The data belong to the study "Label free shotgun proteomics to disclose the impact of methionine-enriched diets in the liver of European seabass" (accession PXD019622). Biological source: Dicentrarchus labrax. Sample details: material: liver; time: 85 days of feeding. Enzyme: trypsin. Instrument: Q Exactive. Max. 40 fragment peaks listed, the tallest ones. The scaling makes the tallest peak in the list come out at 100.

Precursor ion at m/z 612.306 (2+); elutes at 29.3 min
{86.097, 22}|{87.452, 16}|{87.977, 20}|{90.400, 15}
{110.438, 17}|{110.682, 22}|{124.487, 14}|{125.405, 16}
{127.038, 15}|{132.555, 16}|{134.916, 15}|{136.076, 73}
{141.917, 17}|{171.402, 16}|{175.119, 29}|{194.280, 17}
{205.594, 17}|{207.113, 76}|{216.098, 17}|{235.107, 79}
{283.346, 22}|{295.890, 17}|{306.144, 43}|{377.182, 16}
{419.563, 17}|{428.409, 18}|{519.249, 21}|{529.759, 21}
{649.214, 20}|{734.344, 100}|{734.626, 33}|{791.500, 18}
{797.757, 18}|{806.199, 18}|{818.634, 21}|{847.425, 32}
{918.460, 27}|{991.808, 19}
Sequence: AYAALTNEQSR (very strong)
Chemical formula: C51H82N16O19 | Bond coverage: 6 of 10 | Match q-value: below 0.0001 | From protein: Translocation protein SEC63 homolog (sec63, A0A8C4DXC7) | Protein positions: 148-158 | Precursor neutral mass: 1222.597 Da
Interpreted peaks: 86.10 (Imm-L/I), 136.08 (Imm-Y), 175.12 (y1), 207.11 (a2), 216.10 (int TN), 235.11 (b2), 306.14 (b3), 377.18 (b4), 519.25 (y4), 734.34 (y6), 847.43 (y7), 918.46 (y8)